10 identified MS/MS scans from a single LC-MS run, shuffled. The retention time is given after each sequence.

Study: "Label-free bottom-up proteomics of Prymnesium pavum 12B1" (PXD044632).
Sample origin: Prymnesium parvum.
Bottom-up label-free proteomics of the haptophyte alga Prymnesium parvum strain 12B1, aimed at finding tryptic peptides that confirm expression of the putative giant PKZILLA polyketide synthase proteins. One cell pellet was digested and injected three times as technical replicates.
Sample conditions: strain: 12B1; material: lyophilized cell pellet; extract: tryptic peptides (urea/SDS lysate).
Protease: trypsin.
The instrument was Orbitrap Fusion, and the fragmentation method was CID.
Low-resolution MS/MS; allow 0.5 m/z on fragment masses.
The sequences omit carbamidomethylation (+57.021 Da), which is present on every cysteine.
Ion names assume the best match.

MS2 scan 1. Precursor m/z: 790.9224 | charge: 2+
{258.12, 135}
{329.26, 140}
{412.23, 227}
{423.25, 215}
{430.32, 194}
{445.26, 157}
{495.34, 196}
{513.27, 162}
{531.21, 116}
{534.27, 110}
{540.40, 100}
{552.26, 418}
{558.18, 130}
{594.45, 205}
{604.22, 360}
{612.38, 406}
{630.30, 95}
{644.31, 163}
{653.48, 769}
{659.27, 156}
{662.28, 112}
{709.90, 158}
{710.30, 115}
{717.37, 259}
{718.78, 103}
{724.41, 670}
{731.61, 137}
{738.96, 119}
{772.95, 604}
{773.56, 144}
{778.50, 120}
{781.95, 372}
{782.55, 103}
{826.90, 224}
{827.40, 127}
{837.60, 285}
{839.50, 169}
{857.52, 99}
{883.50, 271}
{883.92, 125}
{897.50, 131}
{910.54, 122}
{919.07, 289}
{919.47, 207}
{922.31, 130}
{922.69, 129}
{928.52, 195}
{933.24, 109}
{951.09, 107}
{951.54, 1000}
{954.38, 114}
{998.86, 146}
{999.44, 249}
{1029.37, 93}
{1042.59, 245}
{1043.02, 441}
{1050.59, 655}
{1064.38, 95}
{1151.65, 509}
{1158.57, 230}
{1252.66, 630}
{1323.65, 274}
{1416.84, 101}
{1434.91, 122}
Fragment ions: y3 +YLK at 423.25, y4 +E at 552.26, y5 +T at 653.48, y6 +A at 724.41, y7 +L at 837.60, y8 +N at 951.54, y9 +V at 1050.59, y10 +T at 1151.65, y11 +T at 1252.66, y12 +A at 1323.65, y12++ at 662.28, b3 +SGI at 258.12, b4 +A at 329.26, b5 +T at 430.32, b6 +T at 531.21, b7 +V at 630.30, b9 +NL at 857.52, b10 +A at 928.52, b12 +TE at 1158.57, y4-H2O at 534.27, b5-H2O at 412.23, b6-H2O at 513.27, b7-H2O at 612.38, b9-H2O at 839.50, b10-H2O at 910.54, p-H2O++ at 781.95
Proposed sequence: SGIATTVNLATEYLK (secure, 99%)
Elution time: 103.4 minutes

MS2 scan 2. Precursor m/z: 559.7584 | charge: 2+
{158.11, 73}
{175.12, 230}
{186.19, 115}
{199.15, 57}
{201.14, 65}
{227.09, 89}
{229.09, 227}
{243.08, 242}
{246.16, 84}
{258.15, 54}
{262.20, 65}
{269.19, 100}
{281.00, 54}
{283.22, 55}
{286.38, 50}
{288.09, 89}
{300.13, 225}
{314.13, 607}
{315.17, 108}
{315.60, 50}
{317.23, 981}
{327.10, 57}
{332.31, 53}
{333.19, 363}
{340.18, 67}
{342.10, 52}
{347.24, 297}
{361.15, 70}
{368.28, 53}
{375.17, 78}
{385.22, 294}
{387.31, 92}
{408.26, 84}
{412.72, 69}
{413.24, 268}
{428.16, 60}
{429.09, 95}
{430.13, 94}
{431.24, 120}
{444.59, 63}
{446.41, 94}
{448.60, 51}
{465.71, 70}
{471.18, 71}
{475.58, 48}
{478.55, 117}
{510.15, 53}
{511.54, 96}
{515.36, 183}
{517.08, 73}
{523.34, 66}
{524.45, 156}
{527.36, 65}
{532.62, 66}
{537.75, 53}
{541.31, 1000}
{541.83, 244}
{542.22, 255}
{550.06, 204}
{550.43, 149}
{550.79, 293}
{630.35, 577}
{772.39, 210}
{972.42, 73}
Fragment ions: y3 +AEK at 347.24, y6 +PAD at 630.35, y8++ +GK at 408.26, b4 at 361.15, b8 at 772.39, b10 +AE at 972.42, y5-H2O at 515.36, b5-H2O at 471.18, a4 at 333.19, p-H2O++ at 550.79
Proposed sequence: GMDGKPADAEK (secure, 99%)
Elution time: 7.7 minutes

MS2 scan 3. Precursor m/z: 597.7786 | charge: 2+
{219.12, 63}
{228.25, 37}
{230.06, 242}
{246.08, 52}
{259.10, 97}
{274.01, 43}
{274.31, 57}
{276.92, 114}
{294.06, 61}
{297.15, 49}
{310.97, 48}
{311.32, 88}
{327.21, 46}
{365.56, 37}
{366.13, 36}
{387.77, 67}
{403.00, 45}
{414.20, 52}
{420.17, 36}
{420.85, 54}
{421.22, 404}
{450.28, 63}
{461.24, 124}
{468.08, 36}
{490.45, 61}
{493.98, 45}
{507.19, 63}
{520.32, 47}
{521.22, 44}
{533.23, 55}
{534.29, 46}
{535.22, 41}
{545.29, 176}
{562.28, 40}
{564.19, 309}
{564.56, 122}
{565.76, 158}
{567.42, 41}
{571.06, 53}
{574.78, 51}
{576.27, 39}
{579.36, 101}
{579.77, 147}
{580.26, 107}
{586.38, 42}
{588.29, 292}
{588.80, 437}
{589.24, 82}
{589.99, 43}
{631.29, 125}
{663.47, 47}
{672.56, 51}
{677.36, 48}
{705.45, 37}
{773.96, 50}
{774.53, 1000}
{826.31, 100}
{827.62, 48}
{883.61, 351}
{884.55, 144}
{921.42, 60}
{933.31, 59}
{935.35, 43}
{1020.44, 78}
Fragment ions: y4 at 450.28, y5 +G at 507.19, y6 +G at 564.19, y7 +L at 677.36, y8 +P at 774.53, y9++ +M(+15.99) at 461.24, b3 +SGE at 274.01, b4 +M(+15.99) at 421.22, b6 +PL at 631.29, b11 at 1020.44, y2-H2O at 228.25, y11-H2O++ at 545.29, b4-H2O at 403.00, p-H2O++ at 588.80
Proposed sequence: SGEM(+15.99)PLGGGFAR (secure, 99%)
Elution time: 53.5 minutes

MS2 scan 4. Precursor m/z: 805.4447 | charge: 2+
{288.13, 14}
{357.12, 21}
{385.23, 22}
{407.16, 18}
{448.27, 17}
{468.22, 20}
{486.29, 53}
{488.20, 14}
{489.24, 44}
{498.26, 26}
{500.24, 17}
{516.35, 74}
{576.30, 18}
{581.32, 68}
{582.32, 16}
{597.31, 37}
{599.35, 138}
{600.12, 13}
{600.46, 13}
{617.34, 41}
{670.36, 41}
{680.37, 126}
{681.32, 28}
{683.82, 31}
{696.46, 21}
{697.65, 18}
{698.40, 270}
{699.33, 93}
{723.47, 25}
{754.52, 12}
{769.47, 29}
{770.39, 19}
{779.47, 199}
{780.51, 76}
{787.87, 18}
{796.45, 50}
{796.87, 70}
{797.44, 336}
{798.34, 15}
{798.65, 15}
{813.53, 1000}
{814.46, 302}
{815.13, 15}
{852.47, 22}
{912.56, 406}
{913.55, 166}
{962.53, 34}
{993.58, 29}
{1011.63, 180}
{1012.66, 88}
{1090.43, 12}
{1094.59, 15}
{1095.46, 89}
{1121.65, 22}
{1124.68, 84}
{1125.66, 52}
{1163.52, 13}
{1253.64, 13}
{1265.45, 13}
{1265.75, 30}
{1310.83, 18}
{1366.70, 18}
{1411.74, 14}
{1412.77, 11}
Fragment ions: y5 at 489.24, y6 +Q at 617.34, y8 +PV at 813.53, y9 +V at 912.56, y10 +V at 1011.63, y11 +L at 1124.68, b4 at 357.12, b5 +E at 486.29, b6 +L at 599.35, b7 +V at 698.40, b8 +V at 797.44, b11 +PVQ at 1121.65, b6-H2O at 581.32, b7-H2O at 680.37, b8-H2O at 779.47, a7 at 670.36, a8 at 769.47, b6-H2O M+1 at 582.32, b7-H2O M+1 at 681.32, b7 M+1 at 699.33, b8-H2O M+1 at 780.51, b8 M+1 at 798.34, y8 M+1 at 814.46, y9 M+1 at 913.55, y10 M+1 at 1012.66, y11 M+1 at 1125.66
Proposed sequence: TPTGELVVPVQGGSLR (secure, 99%)
Elution time: 79.0 minutes

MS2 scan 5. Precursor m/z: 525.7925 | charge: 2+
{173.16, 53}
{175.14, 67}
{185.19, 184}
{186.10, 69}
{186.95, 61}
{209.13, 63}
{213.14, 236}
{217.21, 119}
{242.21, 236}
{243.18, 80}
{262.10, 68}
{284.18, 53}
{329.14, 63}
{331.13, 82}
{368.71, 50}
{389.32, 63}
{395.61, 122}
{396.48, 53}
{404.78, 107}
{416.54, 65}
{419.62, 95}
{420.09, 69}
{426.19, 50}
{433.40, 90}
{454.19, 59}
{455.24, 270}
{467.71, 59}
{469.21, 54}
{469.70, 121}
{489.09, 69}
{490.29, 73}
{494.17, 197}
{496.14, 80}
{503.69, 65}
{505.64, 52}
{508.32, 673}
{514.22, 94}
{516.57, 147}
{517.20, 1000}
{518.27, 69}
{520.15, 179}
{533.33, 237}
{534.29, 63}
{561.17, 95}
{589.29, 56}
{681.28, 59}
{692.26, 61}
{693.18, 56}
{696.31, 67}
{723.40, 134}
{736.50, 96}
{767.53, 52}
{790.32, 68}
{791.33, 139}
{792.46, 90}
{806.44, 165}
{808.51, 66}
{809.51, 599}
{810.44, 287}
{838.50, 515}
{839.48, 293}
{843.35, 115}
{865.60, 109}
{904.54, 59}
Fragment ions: y3 +LAK at 331.13, y5 +SD at 533.33, y7 +FE at 809.51, b2 +LK at 242.21, b3 +F at 389.32, b8 at 904.54, y7-H2O at 791.33, a4 at 490.29, p-H2O++ at 517.20, y5 M+1 at 534.29, y7-H2O M+1 at 792.46, y7 M+1 at 810.44
Proposed sequence: LKFESDLAK (secure, 98%)
Elution time: 46.8 minutes

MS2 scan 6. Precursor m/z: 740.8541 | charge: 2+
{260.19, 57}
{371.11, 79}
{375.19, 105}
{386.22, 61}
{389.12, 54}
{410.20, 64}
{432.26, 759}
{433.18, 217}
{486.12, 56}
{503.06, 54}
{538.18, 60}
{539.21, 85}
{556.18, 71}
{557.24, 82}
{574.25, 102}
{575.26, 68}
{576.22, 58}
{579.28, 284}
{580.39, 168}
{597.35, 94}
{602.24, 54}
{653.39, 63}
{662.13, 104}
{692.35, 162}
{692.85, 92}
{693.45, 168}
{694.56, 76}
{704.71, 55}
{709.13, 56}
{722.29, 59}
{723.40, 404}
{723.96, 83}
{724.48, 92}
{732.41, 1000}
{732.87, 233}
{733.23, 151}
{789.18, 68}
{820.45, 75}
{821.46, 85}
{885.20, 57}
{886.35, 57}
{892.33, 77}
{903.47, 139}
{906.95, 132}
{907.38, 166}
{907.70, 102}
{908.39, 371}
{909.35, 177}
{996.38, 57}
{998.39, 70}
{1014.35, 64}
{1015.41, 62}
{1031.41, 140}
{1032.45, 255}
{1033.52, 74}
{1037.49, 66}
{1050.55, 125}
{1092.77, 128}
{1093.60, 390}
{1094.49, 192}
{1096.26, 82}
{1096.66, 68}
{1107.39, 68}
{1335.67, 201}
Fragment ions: y3 +PMK at 375.19, y4 +G at 432.26, y5 +F at 579.28, y6 +L at 692.35, y7 +Q at 820.45, y8 +S at 907.38, y12++ at 662.13, b4 at 389.12, b6 +GQ at 574.25, b8 +SQ at 789.18, b4-H2O at 371.11, b6-H2O at 556.18, b6-NH3 at 557.24, b10-H2O at 1031.41, b10-NH3 at 1032.45, y4 M+1 at 433.18, b10-NH3 M+1 at 1033.52
Proposed sequence: TGTEGQSQLFGPMK (secure, 99%)
Elution time: 67.2 minutes

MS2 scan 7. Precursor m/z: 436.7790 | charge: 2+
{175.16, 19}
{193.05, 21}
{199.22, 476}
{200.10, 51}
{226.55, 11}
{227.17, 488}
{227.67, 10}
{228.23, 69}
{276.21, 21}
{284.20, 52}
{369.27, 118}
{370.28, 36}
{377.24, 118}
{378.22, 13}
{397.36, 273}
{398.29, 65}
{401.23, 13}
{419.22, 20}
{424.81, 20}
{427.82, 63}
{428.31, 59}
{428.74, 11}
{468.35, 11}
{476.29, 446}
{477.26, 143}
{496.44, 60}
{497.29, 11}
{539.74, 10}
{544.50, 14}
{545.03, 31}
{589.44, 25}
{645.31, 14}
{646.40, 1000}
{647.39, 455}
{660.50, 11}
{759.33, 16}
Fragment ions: y1 +R at 175.16, y2 +T at 276.21, y3 +T at 377.24, y4 +V at 476.29, y5 +I at 589.44, y6 +G at 646.40, b2 +LI at 227.17, b3 +G at 284.20, b4 +I at 397.36, b5 +V at 496.44, a2 at 199.22, a4 at 369.27, p-H2O++ at 427.82, y3 M+1 at 378.22, b4 M+1 at 398.29, y4 M+1 at 477.26, b5 M+1 at 497.29, y6 M+1 at 647.39
Proposed sequence: LIGIVTTR (secure, 99%)
Elution time: 58.4 minutes

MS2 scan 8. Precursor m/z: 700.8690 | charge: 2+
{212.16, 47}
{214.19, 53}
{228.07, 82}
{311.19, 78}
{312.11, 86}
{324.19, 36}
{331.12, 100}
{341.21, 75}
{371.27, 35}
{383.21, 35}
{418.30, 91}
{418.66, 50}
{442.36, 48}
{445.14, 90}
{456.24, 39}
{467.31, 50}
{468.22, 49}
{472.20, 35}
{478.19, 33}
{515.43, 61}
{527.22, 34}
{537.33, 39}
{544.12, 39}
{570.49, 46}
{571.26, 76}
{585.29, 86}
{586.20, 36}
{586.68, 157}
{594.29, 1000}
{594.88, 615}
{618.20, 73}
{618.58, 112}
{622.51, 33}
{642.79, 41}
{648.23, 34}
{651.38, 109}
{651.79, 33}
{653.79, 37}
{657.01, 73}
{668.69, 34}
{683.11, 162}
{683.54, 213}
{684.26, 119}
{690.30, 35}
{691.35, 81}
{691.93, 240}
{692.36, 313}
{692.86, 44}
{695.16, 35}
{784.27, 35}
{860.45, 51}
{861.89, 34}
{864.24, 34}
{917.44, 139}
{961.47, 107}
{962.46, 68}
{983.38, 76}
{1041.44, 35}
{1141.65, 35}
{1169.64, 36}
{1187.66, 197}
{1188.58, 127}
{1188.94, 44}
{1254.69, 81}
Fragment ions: y3 +ALK at 331.12, y4 +S at 418.30, y6 +AE at 618.58, y8 +NK at 860.45, y9 +T at 961.47, y11 +PE at 1187.66, y11++ at 594.29, y12++ +N at 651.38, b2 +VN at 214.19, b3 +P at 311.19, b9 at 983.38, b11 +SA at 1141.65, b12 +L at 1254.69, y11-H2O at 1169.64, y11-H2O++ at 585.29, p-H2O++ at 692.36, y9 M+1 at 962.46, y11 M+1 at 1188.58
Proposed sequence: VNPETNKAESALK (secure, 99%)
Elution time: 29.1 minutes

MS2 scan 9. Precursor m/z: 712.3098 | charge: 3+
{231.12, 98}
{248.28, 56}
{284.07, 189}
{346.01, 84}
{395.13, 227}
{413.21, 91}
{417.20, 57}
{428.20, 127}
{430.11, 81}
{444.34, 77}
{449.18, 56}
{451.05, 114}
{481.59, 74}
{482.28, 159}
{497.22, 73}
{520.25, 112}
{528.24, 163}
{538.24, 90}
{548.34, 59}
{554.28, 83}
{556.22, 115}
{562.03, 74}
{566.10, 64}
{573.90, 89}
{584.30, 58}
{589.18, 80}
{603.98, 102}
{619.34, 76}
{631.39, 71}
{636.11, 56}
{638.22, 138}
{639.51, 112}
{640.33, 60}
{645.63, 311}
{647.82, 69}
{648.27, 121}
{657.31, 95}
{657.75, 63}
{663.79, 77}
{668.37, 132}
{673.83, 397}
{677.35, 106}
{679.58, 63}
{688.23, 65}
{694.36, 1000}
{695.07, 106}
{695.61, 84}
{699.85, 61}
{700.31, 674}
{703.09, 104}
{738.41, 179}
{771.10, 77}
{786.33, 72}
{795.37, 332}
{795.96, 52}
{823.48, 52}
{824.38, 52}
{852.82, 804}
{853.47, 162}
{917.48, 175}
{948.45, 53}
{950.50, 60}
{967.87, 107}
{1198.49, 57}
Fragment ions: y4 at 444.34, y10++ at 538.24, y11++ +A at 573.90, y12++ +E at 638.22, y13++ +A at 673.83, y14++ +E at 738.41, y15++ +N at 795.37, y16++ +D at 852.82, y17++ +E at 917.48, y18++ +T at 967.87, y18+++ at 645.63, y5-H2O at 554.28, y15-H2O++ at 786.33, b3-H2O at 284.07, b4-H2O at 413.21, b5-H2O at 528.24
Proposed sequence: EATEDNEAEASSEEAKPAEK (secure, 99%)
Elution time: 26.6 minutes

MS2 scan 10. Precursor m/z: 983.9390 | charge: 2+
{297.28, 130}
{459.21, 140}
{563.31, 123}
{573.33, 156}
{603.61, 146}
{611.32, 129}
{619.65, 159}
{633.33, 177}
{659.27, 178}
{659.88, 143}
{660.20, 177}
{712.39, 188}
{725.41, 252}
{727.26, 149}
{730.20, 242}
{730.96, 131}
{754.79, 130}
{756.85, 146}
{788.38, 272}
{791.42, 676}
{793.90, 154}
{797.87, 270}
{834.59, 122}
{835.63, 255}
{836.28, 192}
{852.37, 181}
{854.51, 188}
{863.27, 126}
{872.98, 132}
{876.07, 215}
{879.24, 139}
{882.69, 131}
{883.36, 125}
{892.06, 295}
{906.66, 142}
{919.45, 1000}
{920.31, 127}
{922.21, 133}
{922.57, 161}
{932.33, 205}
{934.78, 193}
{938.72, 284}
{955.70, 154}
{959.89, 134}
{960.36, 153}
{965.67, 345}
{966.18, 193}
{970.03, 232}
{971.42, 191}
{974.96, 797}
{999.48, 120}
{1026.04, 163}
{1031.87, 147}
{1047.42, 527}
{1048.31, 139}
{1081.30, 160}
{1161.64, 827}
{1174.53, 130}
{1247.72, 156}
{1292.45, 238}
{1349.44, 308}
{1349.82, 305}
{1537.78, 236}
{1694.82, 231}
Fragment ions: y5 at 633.33, y7 +GT at 791.42, y9 +GA at 919.45, y11 +GA at 1047.42, y12 +N at 1161.64, y13 +M at 1292.45, y14 +G at 1349.44, y16 +GM at 1537.78, y17++ +G at 797.87, y19++ +GM at 892.06, b9-H2O at 788.38, b11-NH3 at 960.36, a6 at 459.21, p-H2O++ at 974.96
Proposed sequence: LAGMGGMGMNGAGAGTSELER (secure, 99%)
Elution time: 79.8 minutes